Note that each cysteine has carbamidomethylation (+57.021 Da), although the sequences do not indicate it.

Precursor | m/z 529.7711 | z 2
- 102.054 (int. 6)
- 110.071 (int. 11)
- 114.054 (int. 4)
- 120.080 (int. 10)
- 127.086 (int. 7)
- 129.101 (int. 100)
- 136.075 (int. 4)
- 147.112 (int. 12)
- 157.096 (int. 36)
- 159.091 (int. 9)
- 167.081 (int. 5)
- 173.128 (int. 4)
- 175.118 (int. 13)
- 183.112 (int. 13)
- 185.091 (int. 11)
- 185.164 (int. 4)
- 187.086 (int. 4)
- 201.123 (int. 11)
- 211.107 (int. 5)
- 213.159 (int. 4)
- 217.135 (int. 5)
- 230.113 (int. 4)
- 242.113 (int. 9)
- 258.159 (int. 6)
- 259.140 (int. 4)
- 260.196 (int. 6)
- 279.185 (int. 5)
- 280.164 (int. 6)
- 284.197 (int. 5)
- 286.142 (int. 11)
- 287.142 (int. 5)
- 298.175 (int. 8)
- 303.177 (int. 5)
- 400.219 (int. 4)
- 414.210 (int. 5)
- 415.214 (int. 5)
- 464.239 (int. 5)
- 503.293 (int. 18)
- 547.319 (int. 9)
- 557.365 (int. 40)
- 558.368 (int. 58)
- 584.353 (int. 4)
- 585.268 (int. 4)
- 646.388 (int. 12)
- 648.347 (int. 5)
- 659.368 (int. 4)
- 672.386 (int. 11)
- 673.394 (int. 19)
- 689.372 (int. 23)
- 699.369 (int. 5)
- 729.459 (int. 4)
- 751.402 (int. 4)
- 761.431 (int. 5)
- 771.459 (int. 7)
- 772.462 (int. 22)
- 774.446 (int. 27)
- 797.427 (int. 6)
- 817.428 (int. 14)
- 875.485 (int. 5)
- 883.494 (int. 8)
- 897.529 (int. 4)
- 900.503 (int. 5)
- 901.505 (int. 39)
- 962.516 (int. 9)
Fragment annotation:
114.054 → b(1)
159.091 → imm. W
175.118 → y(1)
242.113 → b(2)
303.177 → y(2)
464.239 → y(7)-H2O++
503.293 → y(4)
689.372 → y(5)
817.428 → y(6)
Suggested sequence: (+42.01)-AQQWSLQR - 0.90
PTMs: acetylation on the N-terminus
Calculated monoisotopic mass: 1057.5305 Da
Precursor error: -2.7 ppm
Bonds covered: 6 of 7
Precursor neutral mass: 1057.528 Da
Residues whose order the peaks leave open: S5-L6
Further peaks fit a co-eluting peptide: GVEVDPSLIK [z=2] - y(1) 147.112, b(2) 157.096, y(2) 260.196, y(5) 557.365, y(6) 672.386, y(7) 771.459, y(8) 900.503

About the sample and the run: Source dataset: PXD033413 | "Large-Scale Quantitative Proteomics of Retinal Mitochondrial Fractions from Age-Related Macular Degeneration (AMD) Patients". The analysed material came from Homo sapiens. Conditions of this sample: material: retinal pigment epithelium, organelle-enriched fraction; clinical group: early AMD (Minnesota Grading System stage 2). Digest: trypsin. These spectra were measured on Orbitrap Fusion Lumos.